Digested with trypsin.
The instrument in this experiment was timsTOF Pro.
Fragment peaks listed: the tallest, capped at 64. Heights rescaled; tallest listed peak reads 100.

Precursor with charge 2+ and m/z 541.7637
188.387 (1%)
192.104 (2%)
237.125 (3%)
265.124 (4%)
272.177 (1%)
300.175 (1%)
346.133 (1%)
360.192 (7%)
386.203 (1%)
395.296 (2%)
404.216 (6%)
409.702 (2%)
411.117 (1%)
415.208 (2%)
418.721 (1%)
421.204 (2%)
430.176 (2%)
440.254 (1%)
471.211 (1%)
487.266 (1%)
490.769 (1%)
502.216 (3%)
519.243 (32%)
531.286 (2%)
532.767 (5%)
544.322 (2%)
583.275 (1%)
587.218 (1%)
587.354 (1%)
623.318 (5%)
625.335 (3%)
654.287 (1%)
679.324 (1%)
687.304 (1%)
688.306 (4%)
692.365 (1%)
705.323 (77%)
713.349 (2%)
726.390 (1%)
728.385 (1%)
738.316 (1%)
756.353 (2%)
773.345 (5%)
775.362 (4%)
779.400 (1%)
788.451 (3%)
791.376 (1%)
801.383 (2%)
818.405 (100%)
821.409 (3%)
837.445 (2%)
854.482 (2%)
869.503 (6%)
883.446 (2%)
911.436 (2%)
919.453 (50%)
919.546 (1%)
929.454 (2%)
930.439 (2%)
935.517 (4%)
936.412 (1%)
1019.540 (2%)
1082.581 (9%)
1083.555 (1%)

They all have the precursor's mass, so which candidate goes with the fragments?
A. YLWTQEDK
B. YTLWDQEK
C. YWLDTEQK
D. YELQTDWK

It's B: YTLWDQEK. Matching the b and y ions to the spectrum gives 3 for A, 7 for B, 3 for C and 2 for D.

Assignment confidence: 99%
Peak assignments: y6+ 818.41, y5+ 705.32, y7+ 919.45, y4+ 519.24, b3-H2O+ 360.19, y3+ 404.22, a2+ 237.13, y4-NH3+ 502.22, y6-NH3+ 801.38, y6++ 409.70, internal WDQ 430.18, y5-H2O+ 687.30, y3-H2O+ 386.20, b7+ 936.41